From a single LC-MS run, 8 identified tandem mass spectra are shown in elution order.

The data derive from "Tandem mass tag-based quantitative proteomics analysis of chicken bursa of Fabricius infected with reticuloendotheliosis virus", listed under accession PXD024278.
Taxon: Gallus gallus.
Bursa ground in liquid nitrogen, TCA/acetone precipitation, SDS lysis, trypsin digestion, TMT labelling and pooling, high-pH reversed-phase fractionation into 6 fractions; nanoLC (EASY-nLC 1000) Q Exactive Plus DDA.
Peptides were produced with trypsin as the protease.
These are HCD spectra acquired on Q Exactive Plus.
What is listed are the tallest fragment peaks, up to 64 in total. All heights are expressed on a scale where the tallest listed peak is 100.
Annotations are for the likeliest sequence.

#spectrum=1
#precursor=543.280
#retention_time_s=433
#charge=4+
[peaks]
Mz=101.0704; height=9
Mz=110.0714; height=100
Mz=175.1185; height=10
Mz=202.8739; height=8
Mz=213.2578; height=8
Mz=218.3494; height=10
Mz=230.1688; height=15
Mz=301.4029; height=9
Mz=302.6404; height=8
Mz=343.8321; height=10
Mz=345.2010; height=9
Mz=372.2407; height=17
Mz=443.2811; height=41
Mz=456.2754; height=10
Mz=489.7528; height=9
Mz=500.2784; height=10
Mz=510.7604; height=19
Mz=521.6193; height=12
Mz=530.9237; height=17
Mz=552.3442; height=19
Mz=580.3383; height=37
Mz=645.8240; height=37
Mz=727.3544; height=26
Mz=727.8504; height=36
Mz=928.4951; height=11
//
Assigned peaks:
* 645.8240 = y9^2
* 727.3544 = y10^2
* 530.9237 = y11^3
* 372.2407 = b2
* 443.2811 = b3
* 580.3383 = b4
* 552.3442 = a4
* 101.0704 = imm Q
* 110.0714 = imm H
* 230.1688 = intact tag
* 727.8504 = y10^2 iso1
Sequence: [TMT6plex]-AAAHHYGSQC[Carbamidomethyl]DRPNK[TMT6plex], 0.90
Modified residues: a TMT 6/10/11-plex tag on the N-terminus, carbamidomethylation on C10 and a TMT 6/10/11-plex tag on K15
Chemical formula: C86[13C]8H146N28[15N]2O27S

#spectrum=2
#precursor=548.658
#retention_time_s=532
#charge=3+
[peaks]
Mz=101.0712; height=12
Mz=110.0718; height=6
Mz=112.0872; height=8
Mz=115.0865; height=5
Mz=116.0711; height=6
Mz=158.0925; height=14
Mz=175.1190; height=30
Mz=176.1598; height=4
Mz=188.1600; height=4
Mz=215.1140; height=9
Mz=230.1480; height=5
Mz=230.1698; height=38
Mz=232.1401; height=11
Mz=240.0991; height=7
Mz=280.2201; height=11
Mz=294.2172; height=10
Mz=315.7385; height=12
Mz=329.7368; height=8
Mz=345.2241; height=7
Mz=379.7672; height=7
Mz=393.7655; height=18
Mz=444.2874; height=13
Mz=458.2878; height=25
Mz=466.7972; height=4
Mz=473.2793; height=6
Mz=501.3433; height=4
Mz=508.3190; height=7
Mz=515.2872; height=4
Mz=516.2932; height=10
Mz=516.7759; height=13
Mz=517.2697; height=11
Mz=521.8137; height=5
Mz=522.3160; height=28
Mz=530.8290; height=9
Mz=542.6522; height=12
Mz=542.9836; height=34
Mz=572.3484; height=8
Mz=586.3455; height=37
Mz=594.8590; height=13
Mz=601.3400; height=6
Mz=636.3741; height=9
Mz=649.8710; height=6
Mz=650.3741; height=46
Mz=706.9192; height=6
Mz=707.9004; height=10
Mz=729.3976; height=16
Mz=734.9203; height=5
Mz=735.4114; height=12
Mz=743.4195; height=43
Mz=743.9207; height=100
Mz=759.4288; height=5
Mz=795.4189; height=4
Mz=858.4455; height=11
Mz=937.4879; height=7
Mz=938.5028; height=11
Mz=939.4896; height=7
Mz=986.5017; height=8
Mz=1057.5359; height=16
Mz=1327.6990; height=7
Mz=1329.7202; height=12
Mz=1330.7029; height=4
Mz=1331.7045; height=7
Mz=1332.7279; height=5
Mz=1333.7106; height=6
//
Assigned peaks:
* 175.1190 = y1
* 232.1401 = y2
* 345.2241 = y3
* 473.2793 = y4
* 601.3400 = y5
* 729.3976 = y6
* 858.4455 = y7
* 986.5017 = y8
* 1057.5359 = y9
* 294.2172 = b1^2
* 329.7368 = b2^2
* 393.7655 = b3^2
* 458.2878 = b4^2
* 522.3160 = b5^2
* 586.3455 = b6^2
* 650.3741 = b7^2
* 706.9192 = b8^2
* 158.0925 = y1-17
* 215.1140 = y2-17
* 542.6522 = precursor-18^3
* 542.9836 = precursor-17^3
* 101.0712 = imm Q
* 112.0872 = imm R-17
* 230.1698 = intact tag
Sequence: [TMT6plex]-K[TMT6plex]AQEQQQIGR, 0.99
Modified residues: a TMT 6/10/11-plex tag on the N-terminus and a TMT 6/10/11-plex tag on K1
Chemical formula: C64[13C]8H124N20[15N]2O21

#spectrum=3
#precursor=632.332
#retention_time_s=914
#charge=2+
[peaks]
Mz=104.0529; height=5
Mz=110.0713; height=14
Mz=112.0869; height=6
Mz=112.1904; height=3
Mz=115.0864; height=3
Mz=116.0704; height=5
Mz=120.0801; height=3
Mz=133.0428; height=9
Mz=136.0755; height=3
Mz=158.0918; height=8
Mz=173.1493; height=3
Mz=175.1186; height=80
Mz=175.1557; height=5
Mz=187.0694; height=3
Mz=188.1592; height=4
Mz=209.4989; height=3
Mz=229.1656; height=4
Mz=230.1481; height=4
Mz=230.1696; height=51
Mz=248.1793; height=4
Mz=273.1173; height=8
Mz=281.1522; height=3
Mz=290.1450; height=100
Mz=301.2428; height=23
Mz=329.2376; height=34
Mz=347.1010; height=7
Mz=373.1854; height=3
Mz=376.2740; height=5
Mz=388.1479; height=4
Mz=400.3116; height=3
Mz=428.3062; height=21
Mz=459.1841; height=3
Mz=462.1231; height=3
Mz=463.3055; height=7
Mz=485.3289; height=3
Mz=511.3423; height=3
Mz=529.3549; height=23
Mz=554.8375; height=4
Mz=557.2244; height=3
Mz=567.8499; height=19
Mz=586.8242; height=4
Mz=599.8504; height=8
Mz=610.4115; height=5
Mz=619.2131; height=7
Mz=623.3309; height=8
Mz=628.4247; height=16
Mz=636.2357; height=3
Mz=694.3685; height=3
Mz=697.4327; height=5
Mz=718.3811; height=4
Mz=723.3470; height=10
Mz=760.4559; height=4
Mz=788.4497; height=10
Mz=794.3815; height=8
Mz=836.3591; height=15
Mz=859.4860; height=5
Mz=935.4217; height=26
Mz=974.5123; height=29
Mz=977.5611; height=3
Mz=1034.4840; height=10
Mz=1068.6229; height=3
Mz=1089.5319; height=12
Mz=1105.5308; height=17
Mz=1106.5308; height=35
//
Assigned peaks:
* 175.1186 = y1
* 290.1450 = y2
* 636.2357 = y5
* 836.3591 = y7
* 935.4217 = y8
* 329.2376 = b1
* 428.3062 = b2
* 529.3549 = b3
* 628.4247 = b4
* 788.4497 = b5
* 859.4860 = b6
* 974.5123 = b7
* 1089.5319 = b8
* 158.0918 = y1-17
* 273.1173 = y2-17
* 388.1479 = y3-17
* 459.1841 = y4-17
* 619.2131 = y5-17
* 511.3423 = b3-18
* 610.4115 = b4-18
* 301.2428 = a1
* 400.3116 = a2
* 760.4559 = a5
* 623.3309 = precursor-18^2
* 187.0694 = int AD
* 347.1010 = int C[Carbamidomethyl]AD
* 112.0869 = imm R-17
* 133.0428 = imm C(cam)
* 230.1696 = intact tag
Sequence: [TMT6plex]-VVTVC[Carbamidomethyl]ADDR, 0.99
Modified residues: a TMT 6/10/11-plex tag on the N-terminus and carbamidomethylation on C5
Chemical formula: C49[13C]4H91N14[15N]O18S

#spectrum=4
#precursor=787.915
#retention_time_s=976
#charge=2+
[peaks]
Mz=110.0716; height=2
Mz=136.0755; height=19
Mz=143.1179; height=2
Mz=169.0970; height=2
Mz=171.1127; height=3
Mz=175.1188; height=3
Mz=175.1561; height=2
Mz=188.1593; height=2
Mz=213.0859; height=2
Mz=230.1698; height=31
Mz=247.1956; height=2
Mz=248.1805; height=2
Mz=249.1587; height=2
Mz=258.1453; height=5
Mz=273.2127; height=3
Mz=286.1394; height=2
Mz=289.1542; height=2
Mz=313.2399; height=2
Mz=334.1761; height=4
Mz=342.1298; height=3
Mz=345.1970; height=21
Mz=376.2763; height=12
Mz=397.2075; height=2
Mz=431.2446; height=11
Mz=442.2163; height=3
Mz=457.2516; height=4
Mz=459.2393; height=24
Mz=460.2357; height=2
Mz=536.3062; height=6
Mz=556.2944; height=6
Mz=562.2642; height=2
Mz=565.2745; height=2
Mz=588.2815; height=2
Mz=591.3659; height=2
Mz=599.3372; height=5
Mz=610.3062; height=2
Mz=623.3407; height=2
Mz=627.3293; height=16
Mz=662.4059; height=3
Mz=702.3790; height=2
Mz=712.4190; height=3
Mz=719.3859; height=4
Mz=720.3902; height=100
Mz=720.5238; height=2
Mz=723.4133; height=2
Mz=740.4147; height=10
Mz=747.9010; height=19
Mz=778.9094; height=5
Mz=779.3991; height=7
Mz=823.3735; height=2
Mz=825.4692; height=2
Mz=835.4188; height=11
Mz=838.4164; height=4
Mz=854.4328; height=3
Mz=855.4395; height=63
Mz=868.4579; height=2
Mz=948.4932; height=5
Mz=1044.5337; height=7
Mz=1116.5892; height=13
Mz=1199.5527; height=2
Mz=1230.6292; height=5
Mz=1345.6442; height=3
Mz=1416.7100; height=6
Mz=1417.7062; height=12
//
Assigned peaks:
* 376.2763 = y1
* 536.3062 = y2
* 623.3407 = y3
* 720.3902 = y4
* 835.4188 = y5
* 948.4932 = y6
* 1116.5892 = y8
* 1230.6292 = y9
* 345.1970 = b1
* 459.2393 = b2
* 556.2944 = b3
* 627.3293 = b4
* 740.4147 = b5
* 855.4395 = b6
* 1199.5527 = b9
* 702.3790 = y4-18
* 442.2163 = b2-17
* 610.3062 = b4-17
* 838.4164 = b6-17
* 431.2446 = a2
* 599.3372 = a4
* 712.4190 = a5
* 778.9094 = precursor-18^2
* 779.3991 = precursor-17^2
* 169.0970 = int PA
* 213.0859 = int DP
* 397.2075 = int PALD
* 230.1698 = intact tag
Sequence: [TMT6plex]-DNPALDPSC[Carbamidomethyl]K[TMT6plex], 0.99
Modified residues: a TMT 6/10/11-plex tag on the N-terminus, carbamidomethylation on C9 and a TMT 6/10/11-plex tag on K10
Chemical formula: C61[13C]8H113N15[15N]2O22S

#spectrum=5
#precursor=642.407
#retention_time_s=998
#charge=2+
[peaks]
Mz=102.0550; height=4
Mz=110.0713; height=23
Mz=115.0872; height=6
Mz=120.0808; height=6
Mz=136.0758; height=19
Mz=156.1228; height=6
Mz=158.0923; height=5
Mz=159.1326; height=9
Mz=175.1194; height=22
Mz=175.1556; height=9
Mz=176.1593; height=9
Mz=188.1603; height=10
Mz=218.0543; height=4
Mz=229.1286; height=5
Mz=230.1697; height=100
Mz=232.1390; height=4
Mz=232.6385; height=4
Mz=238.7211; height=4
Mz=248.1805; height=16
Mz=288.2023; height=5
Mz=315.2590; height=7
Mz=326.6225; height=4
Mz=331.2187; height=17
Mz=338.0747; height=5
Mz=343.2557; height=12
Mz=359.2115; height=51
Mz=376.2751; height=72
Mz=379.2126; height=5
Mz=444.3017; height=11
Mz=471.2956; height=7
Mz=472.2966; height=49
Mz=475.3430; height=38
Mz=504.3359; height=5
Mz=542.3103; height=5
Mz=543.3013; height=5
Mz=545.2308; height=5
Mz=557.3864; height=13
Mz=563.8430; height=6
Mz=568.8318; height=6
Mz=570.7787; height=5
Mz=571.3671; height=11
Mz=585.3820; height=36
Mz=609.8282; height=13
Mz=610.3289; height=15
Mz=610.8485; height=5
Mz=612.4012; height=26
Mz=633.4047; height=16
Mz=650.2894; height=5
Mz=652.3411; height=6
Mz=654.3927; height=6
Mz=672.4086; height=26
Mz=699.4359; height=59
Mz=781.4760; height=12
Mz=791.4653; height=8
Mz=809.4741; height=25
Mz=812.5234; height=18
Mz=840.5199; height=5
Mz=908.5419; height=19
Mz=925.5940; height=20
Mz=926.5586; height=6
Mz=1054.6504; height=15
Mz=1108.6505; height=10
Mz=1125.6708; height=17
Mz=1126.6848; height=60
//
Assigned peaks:
* 376.2751 = y1
* 475.3430 = y2
* 612.4012 = y3
* 699.4359 = y4
* 812.5234 = y5
* 925.5940 = y6
* 359.2115 = b1
* 472.2966 = b2
* 585.3820 = b3
* 672.4086 = b4
* 809.4741 = b5
* 908.5419 = b6
* 654.3927 = b4-18
* 791.4653 = b5-18
* 331.2187 = a1
* 444.3017 = a2
* 557.3864 = a3
* 781.4760 = a5
* 633.4047 = precursor-18^2
* 102.0550 = imm E
* 110.0713 = imm H
* 230.1697 = intact tag
Sequence: [TMT6plex]-ELISHVK[TMT6plex], 0.99
Modified residues: a TMT 6/10/11-plex tag on the N-terminus and a TMT 6/10/11-plex tag on K7
Chemical formula: C53[13C]8H104N12[15N]2O15

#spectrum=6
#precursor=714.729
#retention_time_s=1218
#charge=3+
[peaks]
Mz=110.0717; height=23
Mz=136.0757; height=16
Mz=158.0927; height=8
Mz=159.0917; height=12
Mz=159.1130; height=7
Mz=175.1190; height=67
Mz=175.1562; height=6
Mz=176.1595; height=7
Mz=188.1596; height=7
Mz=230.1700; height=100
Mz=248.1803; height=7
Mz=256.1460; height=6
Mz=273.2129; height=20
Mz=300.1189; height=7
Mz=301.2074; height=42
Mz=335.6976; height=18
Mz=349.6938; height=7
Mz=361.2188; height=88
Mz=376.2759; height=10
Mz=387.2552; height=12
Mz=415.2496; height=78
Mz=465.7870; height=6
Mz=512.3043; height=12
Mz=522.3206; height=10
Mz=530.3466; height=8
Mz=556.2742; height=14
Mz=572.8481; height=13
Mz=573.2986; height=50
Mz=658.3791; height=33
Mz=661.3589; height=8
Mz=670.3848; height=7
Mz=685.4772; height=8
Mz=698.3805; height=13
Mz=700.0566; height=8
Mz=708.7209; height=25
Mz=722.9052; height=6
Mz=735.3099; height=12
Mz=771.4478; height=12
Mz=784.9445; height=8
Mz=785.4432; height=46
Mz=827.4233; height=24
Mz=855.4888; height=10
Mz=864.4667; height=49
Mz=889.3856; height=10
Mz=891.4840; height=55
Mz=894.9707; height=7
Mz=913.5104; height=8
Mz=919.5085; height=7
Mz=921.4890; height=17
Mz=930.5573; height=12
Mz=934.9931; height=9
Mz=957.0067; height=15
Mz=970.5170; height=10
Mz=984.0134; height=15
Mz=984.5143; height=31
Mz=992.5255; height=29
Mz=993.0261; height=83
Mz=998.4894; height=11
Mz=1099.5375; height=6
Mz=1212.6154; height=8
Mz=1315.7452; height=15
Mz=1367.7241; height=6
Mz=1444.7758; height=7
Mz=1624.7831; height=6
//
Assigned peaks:
* 175.1190 = y1
* 361.2188 = y3
* 573.2986 = y5
* 930.5573 = y6
* 522.3206 = y7^2
* 572.8481 = y8^2
* 1315.7452 = y10
* 658.3791 = y10^2
* 722.9052 = y11^2
* 864.4667 = y13^2
* 921.4890 = y14^2
* 301.2074 = b1
* 415.2496 = b2
* 512.3043 = b3
* 698.3805 = b4
* 827.4233 = b5
* 998.4894 = b7
* 1099.5375 = b8
* 1212.6154 = b9
* 785.4432 = b10^2
* 891.4840 = b12^2
* 934.9931 = b13^2
* 158.0927 = y1-17
* 556.2742 = y5-17
* 273.2129 = a1
* 387.2552 = a2
* 670.3848 = a4
* 708.7209 = precursor-18^3
* 300.1189 = int PDS
* 159.0917 = imm W
* 230.1700 = intact tag
Sequence: [TMT6plex]-ANPWEGNTLK[TMT6plex]PDSVR, 0.99
Modified residues: a TMT 6/10/11-plex tag on the N-terminus and a TMT 6/10/11-plex tag on K10
Chemical formula: C89[13C]8H154N24[15N]2O28

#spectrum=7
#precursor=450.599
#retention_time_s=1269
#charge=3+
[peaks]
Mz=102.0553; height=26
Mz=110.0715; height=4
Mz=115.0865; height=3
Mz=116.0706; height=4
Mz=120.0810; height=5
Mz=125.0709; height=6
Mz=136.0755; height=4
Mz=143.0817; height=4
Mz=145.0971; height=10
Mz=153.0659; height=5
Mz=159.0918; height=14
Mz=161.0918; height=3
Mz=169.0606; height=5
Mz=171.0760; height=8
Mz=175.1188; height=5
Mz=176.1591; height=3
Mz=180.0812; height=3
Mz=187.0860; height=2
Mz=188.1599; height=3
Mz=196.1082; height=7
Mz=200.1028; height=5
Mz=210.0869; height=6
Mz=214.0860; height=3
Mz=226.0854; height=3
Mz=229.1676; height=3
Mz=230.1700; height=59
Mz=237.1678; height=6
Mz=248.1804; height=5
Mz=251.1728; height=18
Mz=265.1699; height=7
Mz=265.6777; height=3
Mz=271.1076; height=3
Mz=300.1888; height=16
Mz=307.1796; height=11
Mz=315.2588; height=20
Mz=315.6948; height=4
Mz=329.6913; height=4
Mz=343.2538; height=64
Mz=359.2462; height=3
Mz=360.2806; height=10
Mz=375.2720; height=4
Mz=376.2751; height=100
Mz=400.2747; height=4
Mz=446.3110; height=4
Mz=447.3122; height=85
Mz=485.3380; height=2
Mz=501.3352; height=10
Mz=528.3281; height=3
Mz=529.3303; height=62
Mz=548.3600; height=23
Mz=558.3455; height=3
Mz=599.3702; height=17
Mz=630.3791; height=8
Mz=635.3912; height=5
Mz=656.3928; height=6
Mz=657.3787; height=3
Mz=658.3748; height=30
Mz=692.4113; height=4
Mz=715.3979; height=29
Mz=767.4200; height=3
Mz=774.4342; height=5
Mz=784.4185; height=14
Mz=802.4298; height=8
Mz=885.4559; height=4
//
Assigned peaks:
* 376.2751 = y1
* 447.3122 = y2
* 548.3600 = y3
* 635.3912 = y4
* 692.4113 = y5
* 343.2538 = b1
* 529.3303 = b2
* 658.3748 = b3
* 715.3979 = b4
* 802.4298 = b5
* 359.2462 = y1-17
* 265.6777 = y3-18^2
* 784.4185 = b5-18
* 315.2588 = a1
* 501.3352 = a2
* 630.3791 = a3
* 774.4342 = a5
* 102.0553 = imm E
* 159.0918 = imm W
* 230.1700 = intact tag
Sequence: [TMT6plex]-LWEGSTAK[TMT6plex], 0.99
Modified residues: a TMT 6/10/11-plex tag on the N-terminus and a TMT 6/10/11-plex tag on K8
Chemical formula: C56[13C]8H102N12[15N]2O17

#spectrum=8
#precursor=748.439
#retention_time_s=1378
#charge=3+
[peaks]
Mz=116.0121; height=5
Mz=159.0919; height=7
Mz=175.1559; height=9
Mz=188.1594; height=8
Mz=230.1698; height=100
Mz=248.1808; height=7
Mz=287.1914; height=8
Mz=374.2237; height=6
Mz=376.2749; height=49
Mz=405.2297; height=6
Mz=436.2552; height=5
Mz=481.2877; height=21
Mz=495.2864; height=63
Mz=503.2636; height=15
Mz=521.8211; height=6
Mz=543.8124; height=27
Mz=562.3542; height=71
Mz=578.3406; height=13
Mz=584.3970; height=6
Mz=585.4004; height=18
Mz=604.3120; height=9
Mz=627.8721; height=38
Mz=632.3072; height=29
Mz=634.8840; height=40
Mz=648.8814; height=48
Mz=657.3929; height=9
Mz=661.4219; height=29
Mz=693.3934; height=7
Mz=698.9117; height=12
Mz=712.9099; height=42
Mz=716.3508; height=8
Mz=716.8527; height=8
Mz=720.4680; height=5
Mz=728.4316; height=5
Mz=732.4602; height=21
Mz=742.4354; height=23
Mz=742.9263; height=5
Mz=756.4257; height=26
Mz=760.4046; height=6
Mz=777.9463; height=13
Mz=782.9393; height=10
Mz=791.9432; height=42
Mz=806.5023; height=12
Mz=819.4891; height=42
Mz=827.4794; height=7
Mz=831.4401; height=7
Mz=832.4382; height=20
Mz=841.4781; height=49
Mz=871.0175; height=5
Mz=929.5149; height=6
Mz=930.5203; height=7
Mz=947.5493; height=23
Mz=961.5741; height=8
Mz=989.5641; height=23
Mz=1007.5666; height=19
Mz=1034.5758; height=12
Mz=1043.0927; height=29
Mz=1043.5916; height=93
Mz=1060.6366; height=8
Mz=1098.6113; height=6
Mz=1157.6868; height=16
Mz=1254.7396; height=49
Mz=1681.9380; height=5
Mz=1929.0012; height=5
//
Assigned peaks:
* 376.2749 = y1
* 562.3542 = y2
* 661.4219 = y3
* 732.4602 = y4
* 819.4891 = y5
* 947.5493 = y6
* 1060.6366 = y7
* 1157.6868 = y8
* 1254.7396 = y9
* 627.8721 = y9^2
* 806.5023 = y10^2
* 871.0175 = y11^2
* 287.1914 = b1
* 374.2237 = b2
* 503.2636 = b3
* 632.3072 = b4
* 989.5641 = b5
* 495.2864 = b5^2
* 543.8124 = b6^2
* 648.8814 = b8^2
* 712.9099 = b9^2
* 756.4257 = b10^2
* 791.9432 = b11^2
* 1681.9380 = b12
* 841.4781 = b12^2
* 930.5203 = y6-17
* 782.9393 = b11-18^2
* 604.3120 = a4
* 961.5741 = a5
* 742.4354 = precursor-18^3
* 436.2552 = int PPLQ
* 159.0919 = imm W
* 230.1698 = intact tag
Sequence: [TMT6plex]-GSEEK[TMT6plex]PPLQSAVWK[TMT6plex], 0.99
Modified residues: a TMT 6/10/11-plex tag on the N-terminus, a TMT 6/10/11-plex tag on K5 and a TMT 6/10/11-plex tag on K14
Chemical formula: C94[13C]12H170N21[15N]3O28